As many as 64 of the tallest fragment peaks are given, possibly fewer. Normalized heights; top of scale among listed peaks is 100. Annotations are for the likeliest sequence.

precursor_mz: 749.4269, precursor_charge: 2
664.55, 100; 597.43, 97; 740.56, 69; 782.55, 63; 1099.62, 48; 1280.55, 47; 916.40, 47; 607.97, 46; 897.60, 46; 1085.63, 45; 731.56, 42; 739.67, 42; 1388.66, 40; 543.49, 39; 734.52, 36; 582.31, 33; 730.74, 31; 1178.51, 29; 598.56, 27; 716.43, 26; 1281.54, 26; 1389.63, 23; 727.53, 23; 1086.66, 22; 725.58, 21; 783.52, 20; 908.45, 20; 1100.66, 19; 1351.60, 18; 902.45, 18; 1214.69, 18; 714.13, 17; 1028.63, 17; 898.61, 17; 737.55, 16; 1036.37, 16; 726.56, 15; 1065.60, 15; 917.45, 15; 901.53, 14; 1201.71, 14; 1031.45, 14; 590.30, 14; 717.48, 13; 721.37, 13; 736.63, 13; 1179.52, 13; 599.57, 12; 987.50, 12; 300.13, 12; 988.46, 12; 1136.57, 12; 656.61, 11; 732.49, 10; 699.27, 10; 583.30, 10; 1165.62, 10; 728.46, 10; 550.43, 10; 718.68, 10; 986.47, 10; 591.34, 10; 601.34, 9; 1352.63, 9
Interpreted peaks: 597.43 y_5, 725.58 y_6 +K, 782.55 y_7 +G, 897.60 y_8 +D, 1028.63 y_9 +M, 1085.63 y_10 +G, 543.49 y_10^2, 1214.69 y_11 +E, 607.97 y_11^2, 664.55 y_12^2 +L, 714.13 y_13^2 +V, 601.34 b_6, 716.43 b_7 +D, 901.53 b_9 +GK, 740.56 prec-18^2, 598.56 y_5 iso1, 717.48 b_7 iso1, 783.52 y_7 iso1, 898.61 y_8 iso1, 1086.66 y_10 iso1
Peptide: AVLEGMDGKPIVIR
P(correct): 99%
Modified residues: none | Formula: C66H116N18O19S | Calculated monoisotopic mass: 1496.8385 Da | Share of listed intensity explained: 46% | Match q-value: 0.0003 | Protein: Phosphoenolpyruvate-protein phosphotransferase (ptsI, Q183J1) | Residues: 318-331 | Neutral mass: 1496.839 Da | Order not fixed by the main ion series: P10-R14

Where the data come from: Species: Clostridioides difficile 630. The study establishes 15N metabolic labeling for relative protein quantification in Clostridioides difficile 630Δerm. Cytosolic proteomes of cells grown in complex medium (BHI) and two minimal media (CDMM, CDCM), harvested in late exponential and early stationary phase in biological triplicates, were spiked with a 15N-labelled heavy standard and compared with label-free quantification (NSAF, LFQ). Conditions of this sample: strain: 630Δerm; material: cells; extract: cytosolic protein fraction; medium: brain heart infusion (BHI) complex medium; time: late exponential phase; internal standard: 15N-labelled cells grown on 15N-CDCM. Proteins were proteolysed with trypsin. The spectra come from LTQ Orbitrap Velos, and fragmentation was by CID. MS2 resolution: low (0.5 m/z tolerance).